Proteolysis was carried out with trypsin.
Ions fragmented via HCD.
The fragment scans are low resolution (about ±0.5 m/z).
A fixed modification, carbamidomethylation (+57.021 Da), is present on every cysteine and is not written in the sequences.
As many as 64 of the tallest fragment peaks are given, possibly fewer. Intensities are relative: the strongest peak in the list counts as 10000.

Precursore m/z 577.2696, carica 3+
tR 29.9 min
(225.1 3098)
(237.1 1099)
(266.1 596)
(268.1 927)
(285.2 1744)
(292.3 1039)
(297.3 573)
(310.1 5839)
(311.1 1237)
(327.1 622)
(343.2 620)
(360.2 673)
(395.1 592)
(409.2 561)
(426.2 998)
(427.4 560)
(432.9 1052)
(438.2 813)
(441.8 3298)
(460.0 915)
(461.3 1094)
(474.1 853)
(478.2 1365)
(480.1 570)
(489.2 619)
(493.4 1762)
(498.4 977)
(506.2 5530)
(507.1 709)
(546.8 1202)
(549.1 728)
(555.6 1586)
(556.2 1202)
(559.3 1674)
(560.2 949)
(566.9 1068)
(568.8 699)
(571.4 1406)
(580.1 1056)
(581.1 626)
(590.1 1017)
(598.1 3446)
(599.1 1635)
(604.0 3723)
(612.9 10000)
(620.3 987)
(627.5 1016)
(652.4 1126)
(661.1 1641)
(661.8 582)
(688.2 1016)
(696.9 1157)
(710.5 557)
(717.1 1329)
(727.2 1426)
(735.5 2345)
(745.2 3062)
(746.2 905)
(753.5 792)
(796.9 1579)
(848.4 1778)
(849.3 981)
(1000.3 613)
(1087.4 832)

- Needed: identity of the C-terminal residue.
  K, that is, lysine.

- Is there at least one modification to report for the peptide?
  Negative.

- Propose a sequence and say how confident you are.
  HSGSNDFHIDNPVYK 99%

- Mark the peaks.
  612.9 (b11(2+)), 310.1 (y2), 506.2 (y4), 598.1 (b6), 441.8 (b8(2+)), 225.1 (b2), 745.2 (b7), 848.4 (y7), 493.4 (y8(2+)), 661.1 (b12(2+)), 599.1 (b6 iso1), 555.6 (b10(2+)), 796.9 (y14(2+)), 727.2 (b7-H2O), 571.4 (precursor-H2O(3+)), 546.8 (b10-H2O(2+)), 652.4 (b12-H2O(2+)), 566.9 (y9(2+)), 580.1 (b6-H2O), 620.3 (y5), 849.3 (y7 iso1), 498.4 (b9(2+)), 746.2 (b7 iso1), 753.5 (y13(2+)), 507.1 (y4 iso1), 409.2 (y3)